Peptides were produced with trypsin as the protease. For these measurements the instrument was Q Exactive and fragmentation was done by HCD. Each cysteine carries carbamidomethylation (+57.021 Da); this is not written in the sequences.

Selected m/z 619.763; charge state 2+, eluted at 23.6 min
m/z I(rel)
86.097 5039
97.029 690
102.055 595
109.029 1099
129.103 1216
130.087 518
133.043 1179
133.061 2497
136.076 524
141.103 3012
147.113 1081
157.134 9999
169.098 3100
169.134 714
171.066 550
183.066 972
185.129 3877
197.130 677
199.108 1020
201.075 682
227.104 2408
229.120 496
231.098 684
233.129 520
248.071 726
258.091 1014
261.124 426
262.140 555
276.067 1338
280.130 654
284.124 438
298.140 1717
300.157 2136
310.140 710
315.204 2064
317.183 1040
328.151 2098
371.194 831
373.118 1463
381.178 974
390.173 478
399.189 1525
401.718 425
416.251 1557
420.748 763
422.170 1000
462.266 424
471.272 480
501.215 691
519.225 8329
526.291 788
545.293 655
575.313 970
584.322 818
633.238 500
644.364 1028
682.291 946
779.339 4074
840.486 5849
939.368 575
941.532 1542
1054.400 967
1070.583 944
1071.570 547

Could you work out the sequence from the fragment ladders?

Precursor m/z = 619.763, charge = 2+, neutral mass = 1237.511 Da.

The y-ion series, read from the C-terminus, with a start of 19.018 (water plus a proton):
y1 147.113: +128.095 = K
y2 262.140: +115.027 = D
y3 422.170: +160.030 = C(+57.02)
y4 519.225: +97.055 = P
y5 682.291: +163.066 = Y
y6 779.339: +97.048 = P
y7 939.368: +160.029 = C(+57.02)
y8 1054.400: +115.032 = D
Intact peptide (MH+) less the final y ion: 184.12 = a gap (could be A + L/I, in either order)

b series, N-terminal end first, starting from the mass of a proton (1.007):
b2 185.129: +184.122 = a gap (could be A + L/I, in either order)
b3 300.157: +115.028 = D

So far the sequence reads {184.122}DCPYPCDK, with masses in place of the unread parts.

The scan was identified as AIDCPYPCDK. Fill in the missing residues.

184.122: AI, 184.121 by calculation
Peptide mass: 1237.511 Da (calculated).

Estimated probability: 99%
Identified fragments:
mz,ion
86.097,imm. L/I
129.103,y(1)-H2O
130.087,y(1)-NH3
133.043,imm. C(cam)
136.076,imm. Y
147.113,y(1)
157.134,a(2)
185.129,b(2)
229.120,ID internal
233.129,PY-CO internal
248.071,DC-CO internal
258.091,CP internal
261.124,PY internal
262.140,y(2)
276.067,DC internal
300.157,b(3)
373.118,DCP internal
390.173,y(6)^2+
422.170,y(3)
501.215,y(4)-H2O
519.225,y(4)
633.238,PYPCD internal
682.291,y(5)
779.339,y(6)
939.368,y(7)
1054.400,y(8)
Probable second peptide in the scan: APETPVVETPAK, charge 2, m/z 619.83; its peaks: b(2) 169.098, b(3) 298.140, y(3) 315.204, b(4) 399.189, y(4) 416.251, y(5) 545.293, y(6) 644.364, y(8) 840.486, y(9) 941.532, y(10) 1070.583